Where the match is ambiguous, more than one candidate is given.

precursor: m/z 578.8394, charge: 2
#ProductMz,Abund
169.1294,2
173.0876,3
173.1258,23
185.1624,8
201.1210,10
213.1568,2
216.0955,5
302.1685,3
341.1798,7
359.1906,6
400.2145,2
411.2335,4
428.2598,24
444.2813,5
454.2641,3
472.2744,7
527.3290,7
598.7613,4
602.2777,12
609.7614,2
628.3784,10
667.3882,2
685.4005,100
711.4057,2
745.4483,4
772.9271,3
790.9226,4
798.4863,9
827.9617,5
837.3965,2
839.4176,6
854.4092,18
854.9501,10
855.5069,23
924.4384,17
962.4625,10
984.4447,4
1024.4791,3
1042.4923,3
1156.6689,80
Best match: SITGIGTVPVGR
Conf.: 99%
PTMs: none
Intensity explained: 71%
Backbone bonds with an ion: 7 of 11
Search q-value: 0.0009
From protein: Elongation factor 1-alpha (tuf, A0A1N5VKZ6)
Peptide ends: one end was not made by the enzyme
Stretches of unproven order: S1-I2, P9-R12
Ions assigned: 685.4005 (y7) | 1156.6689 (prec) | 428.2598 (y4) | 173.1258 (a2) | 855.5069 (y9) | 201.1210 (b2) | 628.3784 (y6) | 798.4863 (y8) | 341.1798 (b4-H2O) | 527.3290 (y5) | 472.2744 (b5) | 359.1906 (b4) | 444.2813 (a5) | 411.2335 (y4-NH3) | 454.2641 (b5-H2O) | 302.1685 (b3) | 711.4057 (b8-H2O) | 667.3882 (y7-H2O)

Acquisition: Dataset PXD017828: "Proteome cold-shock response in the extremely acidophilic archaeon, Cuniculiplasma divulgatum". The sample originates from Cuniculiplasma divulgatum. The study asks how the acidophilic archaeon Cuniculiplasma divulgatum responds to a short cold shock. Triplicate exponential cultures grown at 37 °C were split; one half was placed at 0 °C for 3 h while the other half stayed at 37 °C, and intracellular proteomes were compared by label-free quantification. Recorded for this sample: strain: S5 (JCM 30642T); material: cells; medium: modified DSMZ medium 88. The sample was digested using trypsin.